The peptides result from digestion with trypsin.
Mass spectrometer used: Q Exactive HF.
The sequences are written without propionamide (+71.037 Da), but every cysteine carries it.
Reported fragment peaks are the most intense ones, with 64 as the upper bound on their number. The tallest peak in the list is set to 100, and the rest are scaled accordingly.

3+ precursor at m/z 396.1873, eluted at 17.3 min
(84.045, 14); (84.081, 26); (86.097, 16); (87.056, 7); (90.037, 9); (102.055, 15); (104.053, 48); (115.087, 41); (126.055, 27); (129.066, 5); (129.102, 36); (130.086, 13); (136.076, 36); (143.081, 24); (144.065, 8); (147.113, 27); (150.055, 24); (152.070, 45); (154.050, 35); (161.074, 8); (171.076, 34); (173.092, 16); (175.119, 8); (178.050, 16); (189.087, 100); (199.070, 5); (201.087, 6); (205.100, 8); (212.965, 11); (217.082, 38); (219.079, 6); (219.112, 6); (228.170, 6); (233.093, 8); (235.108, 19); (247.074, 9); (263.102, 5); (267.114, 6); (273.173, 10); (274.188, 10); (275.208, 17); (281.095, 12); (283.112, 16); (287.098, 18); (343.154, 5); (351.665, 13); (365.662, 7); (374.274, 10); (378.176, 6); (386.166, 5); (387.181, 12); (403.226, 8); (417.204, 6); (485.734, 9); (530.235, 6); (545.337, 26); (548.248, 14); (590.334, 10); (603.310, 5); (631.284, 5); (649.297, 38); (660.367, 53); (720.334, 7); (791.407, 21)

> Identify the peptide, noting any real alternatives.
SEYM(ox)DGNVKK
Confidence: 0.90

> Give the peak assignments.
[(84.045, "Imm-E-H2O"), (84.081, "Imm-K-NH3"), (87.056, "Imm-N"), (102.055, "Imm-E"), (104.053, "Imm-M"), (129.102, "y(1)-H2O"), (130.086, "y(1)-NH3"), (136.076, "Imm-Y"), (147.113, "y(1)"), (189.087, "a(2)"), (199.070, "b(2)-H2O"), (217.082, "b(2)"), (273.173, "y(5)++"), (275.208, "y(2)"), (287.098, "internal-DGN"), (374.274, "y(3)"), (386.166, "internal-DGNV"), (485.734, "y(8)++"), (545.337, "y(5)"), (660.367, "y(6)")]

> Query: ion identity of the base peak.
The peak at m/z 189.087 is the ion a(2), which here means the first 2 residues (SE), charge 1+, minus CO.

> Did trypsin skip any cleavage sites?
The number of missed sites is 1: after K9.

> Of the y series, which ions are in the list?
y1, y2, y3, y5, y6 and y8.

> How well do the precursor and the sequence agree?
The calculated m/z comes out at 396.1851, for an error of +5.5 ppm.